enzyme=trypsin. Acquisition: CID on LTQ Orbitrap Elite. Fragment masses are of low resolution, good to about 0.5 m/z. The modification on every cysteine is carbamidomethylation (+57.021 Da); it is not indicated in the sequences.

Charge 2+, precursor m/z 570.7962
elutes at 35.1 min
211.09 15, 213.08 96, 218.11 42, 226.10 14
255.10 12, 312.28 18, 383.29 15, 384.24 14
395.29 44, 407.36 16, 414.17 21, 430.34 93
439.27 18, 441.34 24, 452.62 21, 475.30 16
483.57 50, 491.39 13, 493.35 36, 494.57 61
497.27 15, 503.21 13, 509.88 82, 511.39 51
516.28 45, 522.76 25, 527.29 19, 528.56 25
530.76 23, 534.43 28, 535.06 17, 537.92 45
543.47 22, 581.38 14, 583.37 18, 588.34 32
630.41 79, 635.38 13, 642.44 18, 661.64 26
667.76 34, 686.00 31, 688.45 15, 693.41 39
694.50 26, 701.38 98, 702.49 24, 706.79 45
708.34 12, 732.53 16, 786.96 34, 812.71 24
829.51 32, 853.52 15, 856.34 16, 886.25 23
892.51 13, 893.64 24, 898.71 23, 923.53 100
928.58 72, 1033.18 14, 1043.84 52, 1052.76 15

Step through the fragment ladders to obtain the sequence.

For the precursor at m/z 570.7962 in charge state 2+, the neutral mass is 1139.578 Da.

y ladder (C-terminus first), start = water + proton (19.018):
y2 218.11: +199.09 = tentatively A + K/Q, order unknown
y4 430.34: +212.23 = tentatively D + P, or L/I + V, order unknown
y5 543.47: +113.13 = L/I
y6 630.41: +86.94 = S
y7 701.38: +70.97 = A
y8 829.51: +128.13 = K/Q
y9 928.58: +99.07 = V
y10 1043.84: +115.26 = D
Remainder from the last y ion to MH+: 96.75 = P

b ions in order from the N-terminus, measured from a proton (1.007):
b2 213.08: +212.07 = tentatively D + P, or L/I + V, order unknown
b3 312.28: +99.20 = V
b5 511.39: +199.11 = tentatively A + K/Q, order unknown
b ion 923.53: +412.14 = an open gap
Whole peptide (MH+, less water) minus the last b ion: 199.04 = tentatively A + K/Q, order unknown

From these steps alone: PDV(K/Q)ASL[gap 212.23][gap 199.09]. L is written for L/I.

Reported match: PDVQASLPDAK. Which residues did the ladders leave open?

Gap 212.23 -> PD (212.080)
Gap 199.09 -> AK (199.132)
Its calculated mass is 1139.582 Da, and the precursor gives 1139.578.

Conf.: 99%
Explained peaks: b2 213.08; y2 218.11; b3 312.28; y4 430.34; b5-H2O 493.35; b5 511.39; y5 543.47; b6-NH3 581.38; y6 630.41; b7-H2O 693.41; y7 701.38; y7 isotope 702.49; y8 829.51; b9 923.53; y9 928.58; y10 1043.84